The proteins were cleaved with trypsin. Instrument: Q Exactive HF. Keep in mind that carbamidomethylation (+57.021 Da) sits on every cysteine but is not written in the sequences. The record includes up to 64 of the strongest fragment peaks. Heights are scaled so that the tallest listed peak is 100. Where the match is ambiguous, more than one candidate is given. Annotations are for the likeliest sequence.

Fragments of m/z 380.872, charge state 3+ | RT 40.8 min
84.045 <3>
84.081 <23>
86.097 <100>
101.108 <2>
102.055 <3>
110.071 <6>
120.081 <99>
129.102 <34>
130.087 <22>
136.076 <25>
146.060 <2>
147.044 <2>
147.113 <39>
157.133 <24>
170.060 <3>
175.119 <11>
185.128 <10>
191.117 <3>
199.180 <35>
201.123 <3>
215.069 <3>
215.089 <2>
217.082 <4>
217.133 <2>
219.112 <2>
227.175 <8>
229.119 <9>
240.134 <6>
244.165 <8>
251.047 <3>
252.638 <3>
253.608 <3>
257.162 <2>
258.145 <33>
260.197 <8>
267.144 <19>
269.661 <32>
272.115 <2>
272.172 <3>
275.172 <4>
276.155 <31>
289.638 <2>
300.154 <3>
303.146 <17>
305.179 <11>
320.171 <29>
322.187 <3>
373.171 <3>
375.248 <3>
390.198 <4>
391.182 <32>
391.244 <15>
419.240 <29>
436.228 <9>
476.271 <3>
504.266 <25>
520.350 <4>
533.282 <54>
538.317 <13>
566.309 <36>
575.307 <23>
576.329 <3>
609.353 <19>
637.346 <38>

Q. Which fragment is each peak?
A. y1 at 147.113; y2 at 276.155; y3 at 391.182; y4 at 504.266; y4++ at 252.638; y5 at 575.307; b2 at 320.171; b3 at 419.240; b4 at 566.309; b5 at 637.346; y1-H2O at 129.102; y1-NH3 at 130.087; y2-H2O at 258.145; y3-H2O at 373.171; b2-NH3 at 303.146; a3 at 391.244; a4 at 538.317; a5 at 609.353; internal AL-CO at 157.133; internal AL at 185.128; internal FA-CO at 191.117; internal LD-CO at 201.123; internal FA at 219.112; internal LD at 229.119; internal ALD at 300.154; immonium K-NH3 at 84.081; immonium L/I at 86.097; immonium K at 101.108; immonium F at 120.081; immonium Y at 136.076

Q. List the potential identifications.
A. YRVFALDQ(+0.98)K (0.98)

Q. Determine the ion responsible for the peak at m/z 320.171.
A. m/z: 320.171 | Ion: b2 | Description: the first 2 residues (YR), charge 1+

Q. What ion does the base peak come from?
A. The signal at m/z 86.097 is annotated immonium L/I: the immonium ion of leucine or isoleucine.

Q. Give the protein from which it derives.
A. Complement C4-A (C4A, P0C0L4), residues 158 to 166; it is shared, with other genes numbering 1.